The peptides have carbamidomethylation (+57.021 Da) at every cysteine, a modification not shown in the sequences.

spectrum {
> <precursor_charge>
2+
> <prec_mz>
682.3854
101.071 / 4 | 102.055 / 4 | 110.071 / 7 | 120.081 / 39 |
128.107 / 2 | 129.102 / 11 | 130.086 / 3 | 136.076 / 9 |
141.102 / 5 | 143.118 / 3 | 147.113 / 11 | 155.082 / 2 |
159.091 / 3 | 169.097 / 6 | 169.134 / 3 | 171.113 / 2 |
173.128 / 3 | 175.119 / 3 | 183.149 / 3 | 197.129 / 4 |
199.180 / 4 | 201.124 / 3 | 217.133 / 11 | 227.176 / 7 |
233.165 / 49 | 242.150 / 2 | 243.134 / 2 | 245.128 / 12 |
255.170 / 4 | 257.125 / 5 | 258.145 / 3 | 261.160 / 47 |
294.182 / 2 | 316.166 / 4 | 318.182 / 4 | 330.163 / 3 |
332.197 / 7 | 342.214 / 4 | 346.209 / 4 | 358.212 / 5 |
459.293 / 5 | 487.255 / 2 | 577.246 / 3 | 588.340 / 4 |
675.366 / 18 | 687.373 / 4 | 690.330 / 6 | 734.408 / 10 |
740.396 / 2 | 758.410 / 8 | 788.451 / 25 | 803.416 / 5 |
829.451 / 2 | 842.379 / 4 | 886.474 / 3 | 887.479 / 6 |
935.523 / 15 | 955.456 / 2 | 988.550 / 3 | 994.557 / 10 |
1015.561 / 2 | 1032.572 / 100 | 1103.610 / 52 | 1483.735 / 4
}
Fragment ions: {"101.071": "imm. Q", "102.055": "imm. E", "120.081": "imm. F", "129.102": "y1-H2O", "130.086": "y1-NH3", "141.102": "int AP-CO", "147.113": "y1", "169.097": "int AP", "173.128": "int LS-CO", "201.124": "int LS", "217.133": "int PF-CO", "233.165": "a2", "243.134": "int EL", "245.128": "int PF", "258.145": "y2-NH3", "261.160": "b2", "316.166": "int APF", "330.163": "int LSE", "332.197": "b3", "346.209": "y3", "358.212": "int PFL", "459.293": "y4", "588.340": "y5", "675.366": "y6", "687.373": "int PFLSEL", "788.451": "y7", "935.523": "y8", "1032.572": "y9", "1103.610": "y10"}
Candidate: FIAPFLSELAQK, probability 99%
Modified residues: none
Theoretical neutral mass: 1362.7547 Da
Share of listed intensity explained: 76%
Source protein: Thioredoxin H-type (LOC104227775, A0A1U7WEK0)
Position in protein: 44-55

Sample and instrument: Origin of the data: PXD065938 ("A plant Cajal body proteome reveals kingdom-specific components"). The sample analysed here came from Nicotiana benthamiana. Sample details: material: leaf nuclear fractions and isolated Cajal bodies; extract: fluorescence-activated sorted nuclei and particles, crosslink reversed; method: label-free, Orbitrap Exploris 480, top20 HCD; pooled peak list. The peptides result from digestion with trypsin. Where isotope peaks gave a fragment's charge, it was converted to its singly charged m/z.